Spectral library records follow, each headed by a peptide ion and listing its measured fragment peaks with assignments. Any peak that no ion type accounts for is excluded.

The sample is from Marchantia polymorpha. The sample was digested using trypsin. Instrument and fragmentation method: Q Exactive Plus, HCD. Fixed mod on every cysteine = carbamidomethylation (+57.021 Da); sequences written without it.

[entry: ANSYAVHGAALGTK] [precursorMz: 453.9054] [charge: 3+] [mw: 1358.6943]
mass|norm. int.|ion
110.071|38|H immonium
129.102|48|y1-H2O
130.086|26|y1-NH3
136.076|34|Y immonium
147.113|42|y1
158.092|9|a2
169.061|42|b2-NH3
186.087|44|b2
201.123|11|y4-NH3^2+
202.082|11|internal NS
223.107|31|internal SY-CO
235.108|7|internal YA
237.134|8|internal VH
248.160|15|y2
251.102|24|internal SY
255.109|8|b3-H2O
256.093|7|b3-NH3
305.182|19|y3
308.172|9|internal AVH
322.139|33|internal SYA
377.713|100|y8^2+
418.268|8|y4
419.154|12|b4-NH3
427.248|27|y9^2+
462.766|61|y10^2+
544.298|23|y11^2+
587.814|38|y12^2+
617.361|71|y7
636.322|28|y13-NH3^2+
644.835|7|y13^2+
736.412|8|y8-H2O
754.419|63|y8
853.489|15|y9
924.524|15|y10
//
Confidence: 99%

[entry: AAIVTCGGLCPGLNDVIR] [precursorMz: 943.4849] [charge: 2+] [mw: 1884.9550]
mass|norm. int.|ion
133.042|4|C(cam) immonium
143.081|5|b2
175.118|16|y1
185.164|5|internal IV-CO
201.122|7|internal VT
213.158|3|internal IV
256.164|73|b3
262.085|4|internal TC
275.080|3|internal CGG
288.202|7|y2
314.206|3|internal IVT
327.238|10|a4
355.233|17|b4
376.128|3|internal TCGG
387.269|9|y3
388.162|5|internal CGGL
438.270|7|b5-H2O
456.280|9|b5
502.299|5|y4
598.298|4|b6-H2O
616.335|12|y5
712.340|4|b8-H2O
715.843|4|y13^2+
729.427|3|y6
730.349|8|b8
766.370|6|y14^2+
786.445|7|y7
825.428|3|b9-H2O
843.435|5|b9
883.496|100|y8
985.459|3|b10-H2O
1043.526|48|y9
1156.613|11|y10
1213.633|19|y11
1430.684|31|y13
1531.730|42|y14
1630.791|8|y15
//
Confidence: 99%

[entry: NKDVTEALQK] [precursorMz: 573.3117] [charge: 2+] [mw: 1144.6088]
mass|norm. int.|ion
101.071|7|Q immonium
129.102|92|y1-H2O
130.086|10|y1-NH3
147.112|25|y1
225.134|11|b2-H2O
226.118|43|b2-NH3
243.145|26|b2
257.160|44|y2-H2O
258.144|14|y2-NH3
275.171|20|y2
340.161|5|b3-H2O
341.146|11|b3-NH3
358.172|30|b3
370.242|5|y3-H2O
388.255|12|y3
457.239|12|b4
459.293|19|y4
507.779|8|y9-NH3^2+
516.291|32|y9^2+
564.797|31|p-NH3^2+
588.336|10|y5
689.381|42|y6
758.362|10|b7
788.452|46|y7
871.448|6|b8
886.446|5|y8-NH3
903.476|100|y8
//
Confidence: 99%